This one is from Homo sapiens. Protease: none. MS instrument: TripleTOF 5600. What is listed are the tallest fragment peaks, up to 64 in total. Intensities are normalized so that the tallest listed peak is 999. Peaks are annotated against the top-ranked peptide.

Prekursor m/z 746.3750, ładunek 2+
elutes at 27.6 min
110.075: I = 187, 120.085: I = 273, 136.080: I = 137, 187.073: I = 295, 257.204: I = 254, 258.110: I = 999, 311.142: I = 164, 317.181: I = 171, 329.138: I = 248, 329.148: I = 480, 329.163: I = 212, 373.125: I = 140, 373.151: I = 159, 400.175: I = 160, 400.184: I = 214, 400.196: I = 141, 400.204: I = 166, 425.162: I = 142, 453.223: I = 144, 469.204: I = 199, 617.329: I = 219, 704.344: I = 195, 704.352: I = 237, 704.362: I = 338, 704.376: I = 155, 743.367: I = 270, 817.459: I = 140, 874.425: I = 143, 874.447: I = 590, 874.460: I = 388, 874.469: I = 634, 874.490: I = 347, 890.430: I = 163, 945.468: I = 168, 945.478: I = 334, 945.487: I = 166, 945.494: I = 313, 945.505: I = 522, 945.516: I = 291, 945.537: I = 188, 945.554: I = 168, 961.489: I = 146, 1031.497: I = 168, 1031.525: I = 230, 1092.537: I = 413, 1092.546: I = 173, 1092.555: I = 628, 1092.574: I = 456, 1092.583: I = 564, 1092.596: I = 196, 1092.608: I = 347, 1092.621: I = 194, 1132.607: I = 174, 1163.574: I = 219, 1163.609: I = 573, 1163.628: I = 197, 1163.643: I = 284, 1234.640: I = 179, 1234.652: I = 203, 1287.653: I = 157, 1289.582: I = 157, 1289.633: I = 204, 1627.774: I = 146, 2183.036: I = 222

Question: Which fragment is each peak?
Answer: 617.329 y5, 704.362 y6, 874.460 y8, 945.505 y9, 1092.574 y10, 1163.609 y11, 1234.640 y12, 187.073 b2, 258.110 b3, 329.148 b4, 400.184 b5, 1031.525 b11, 1289.633 b13, 311.142 b4-H2O

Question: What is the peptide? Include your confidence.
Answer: DAAAAFAGLSREEAL, 0.99

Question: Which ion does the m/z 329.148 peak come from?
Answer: mz=329.148; ion=b4; description=the first 4 residues (DAAA), charge 1+